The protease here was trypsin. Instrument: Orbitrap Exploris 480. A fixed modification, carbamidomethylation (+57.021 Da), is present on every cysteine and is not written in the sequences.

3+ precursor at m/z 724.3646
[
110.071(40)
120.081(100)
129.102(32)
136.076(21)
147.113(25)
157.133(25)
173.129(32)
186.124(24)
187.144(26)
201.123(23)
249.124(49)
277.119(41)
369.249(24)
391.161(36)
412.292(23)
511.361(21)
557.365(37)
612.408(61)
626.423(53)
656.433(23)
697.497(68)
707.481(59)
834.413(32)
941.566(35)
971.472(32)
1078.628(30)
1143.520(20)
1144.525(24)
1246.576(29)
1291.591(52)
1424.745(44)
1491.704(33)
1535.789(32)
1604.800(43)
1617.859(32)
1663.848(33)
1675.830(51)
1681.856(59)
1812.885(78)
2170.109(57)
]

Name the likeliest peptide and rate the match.
FENVEQGAM[+15.9949]AHGIDVPSLIK
How sure: very high, 99%

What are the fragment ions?
120.081 is immonium F, 1681.856 is y16, 249.124 is a2, 1424.745 is y14, 277.119 is b2, 110.071 is immonium H, 557.365 is y5, 391.161 is b3, 941.566 is y9, 1663.848 is y16-H2O, 1617.859 is y16-CH4SO, 129.102 is y1-H2O, 1535.789 is y15-NH3, 1078.628 is y10, 187.144 is y3²⁺, 147.113 is y1, 656.433 is y6

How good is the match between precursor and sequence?
The error is -0.4 ppm relative to the theoretical m/z of 724.3649.

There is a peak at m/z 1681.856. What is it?
The ion at m/z 1681.856 is y16, corresponding to the last 16 residues (EQGAMAHGIDVPSLIK), charge 1+.